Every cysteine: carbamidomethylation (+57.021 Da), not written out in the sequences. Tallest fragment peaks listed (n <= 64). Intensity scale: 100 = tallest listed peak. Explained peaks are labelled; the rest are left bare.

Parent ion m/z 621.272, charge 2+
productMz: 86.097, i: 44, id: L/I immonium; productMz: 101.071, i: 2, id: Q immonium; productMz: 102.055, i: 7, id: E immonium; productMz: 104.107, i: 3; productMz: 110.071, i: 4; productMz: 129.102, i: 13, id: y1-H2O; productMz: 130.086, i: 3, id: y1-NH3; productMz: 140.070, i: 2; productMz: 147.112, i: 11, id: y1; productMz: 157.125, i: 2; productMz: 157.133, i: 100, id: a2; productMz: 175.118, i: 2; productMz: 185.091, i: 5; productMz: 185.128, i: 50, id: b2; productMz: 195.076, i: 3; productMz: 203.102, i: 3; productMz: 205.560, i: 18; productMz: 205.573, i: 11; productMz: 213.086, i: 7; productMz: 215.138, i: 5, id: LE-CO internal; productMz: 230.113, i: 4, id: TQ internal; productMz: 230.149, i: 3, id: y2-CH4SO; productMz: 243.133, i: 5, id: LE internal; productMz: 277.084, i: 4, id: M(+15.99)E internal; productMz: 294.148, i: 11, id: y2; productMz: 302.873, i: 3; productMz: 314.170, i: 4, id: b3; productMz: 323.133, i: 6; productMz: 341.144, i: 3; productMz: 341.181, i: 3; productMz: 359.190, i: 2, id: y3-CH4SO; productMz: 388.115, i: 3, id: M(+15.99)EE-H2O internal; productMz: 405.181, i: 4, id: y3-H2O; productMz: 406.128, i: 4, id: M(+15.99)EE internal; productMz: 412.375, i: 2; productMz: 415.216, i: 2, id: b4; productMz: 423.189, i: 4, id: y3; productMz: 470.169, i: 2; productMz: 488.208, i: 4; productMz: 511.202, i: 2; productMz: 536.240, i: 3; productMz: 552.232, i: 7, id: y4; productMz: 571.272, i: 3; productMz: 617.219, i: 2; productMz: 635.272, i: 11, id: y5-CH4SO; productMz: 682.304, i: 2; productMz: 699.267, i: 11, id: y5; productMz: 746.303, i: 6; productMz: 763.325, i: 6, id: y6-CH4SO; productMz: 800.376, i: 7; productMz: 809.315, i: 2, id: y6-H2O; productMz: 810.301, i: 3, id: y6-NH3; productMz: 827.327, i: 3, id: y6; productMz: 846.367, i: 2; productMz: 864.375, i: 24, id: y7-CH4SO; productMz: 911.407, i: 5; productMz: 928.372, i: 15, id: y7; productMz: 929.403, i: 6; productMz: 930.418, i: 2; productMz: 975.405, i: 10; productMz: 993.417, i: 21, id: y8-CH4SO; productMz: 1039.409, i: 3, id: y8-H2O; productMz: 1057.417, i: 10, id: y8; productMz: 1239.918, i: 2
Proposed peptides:
1) ALETQM(+15.99)EEM(+15.99)K: 0.99
Modifications: oxidation on M6 and oxidation on M9 | Chemical formula: C49H84N12O21S2 | Explained intensity: 75% | Backbone bonds with an ion: 8 of 9 | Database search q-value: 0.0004 | Protein match: Myosin-11 (Myh11, O08638) | Position in protein: 1536-1545 | Observed mass: 1240.529 Da

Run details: The sample under study is from Mus musculus. Conditions of this sample: treatment: anti-MCCA antibody pull-down. Enzyme used for proteolysis: trypsin. MS2 spectra: HCD, acquired on Q Exactive.